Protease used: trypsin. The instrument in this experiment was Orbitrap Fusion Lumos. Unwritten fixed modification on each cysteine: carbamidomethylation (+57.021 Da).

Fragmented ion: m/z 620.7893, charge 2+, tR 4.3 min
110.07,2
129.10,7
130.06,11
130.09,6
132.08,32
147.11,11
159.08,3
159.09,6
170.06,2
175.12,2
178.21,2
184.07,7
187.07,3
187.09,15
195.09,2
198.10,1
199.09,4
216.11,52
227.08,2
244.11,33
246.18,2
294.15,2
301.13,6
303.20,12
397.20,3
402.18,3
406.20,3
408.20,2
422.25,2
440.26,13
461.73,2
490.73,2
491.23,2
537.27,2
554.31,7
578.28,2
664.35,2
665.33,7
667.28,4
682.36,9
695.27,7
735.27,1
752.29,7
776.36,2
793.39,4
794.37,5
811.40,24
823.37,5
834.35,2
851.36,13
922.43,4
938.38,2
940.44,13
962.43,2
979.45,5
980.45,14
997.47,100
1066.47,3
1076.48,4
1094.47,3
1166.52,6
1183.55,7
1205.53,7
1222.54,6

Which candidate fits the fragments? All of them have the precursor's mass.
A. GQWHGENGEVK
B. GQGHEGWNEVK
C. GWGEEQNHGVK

C

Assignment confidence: 99%
Matched peaks: 110.07 = imm H, 129.10 = y1-H2O, 130.09 = y1-NH3, 147.11 = y1, 159.08 = internal GE-CO, 159.09 = imm W, 187.07 = internal GE, 195.09 = internal HG, 216.11 = a2, 244.11 = b2, 246.18 = y2, 294.15 = internal HGV, 301.13 = b3, 303.20 = y3, 397.20 = y7-H2O++, 406.20 = y7++, 408.20 = internal NHGV, 422.25 = y4-H2O, 440.26 = y4, 461.73 = y8-H2O++, 490.73 = y9-NH3++, 491.23 = y9-NH3++ isotope, 554.31 = y5, 665.33 = y6-NH3, 682.36 = y6, 793.39 = y7-H2O, 794.37 = y7-NH3, 811.40 = y7, 922.43 = y8-H2O, 938.38 = b8, 940.44 = y8, 979.45 = y9-H2O, 980.45 = y9-NH3, 997.47 = y9, 1066.47 = a10, 1094.47 = b10, 1166.52 = y10-NH3, 1183.55 = y10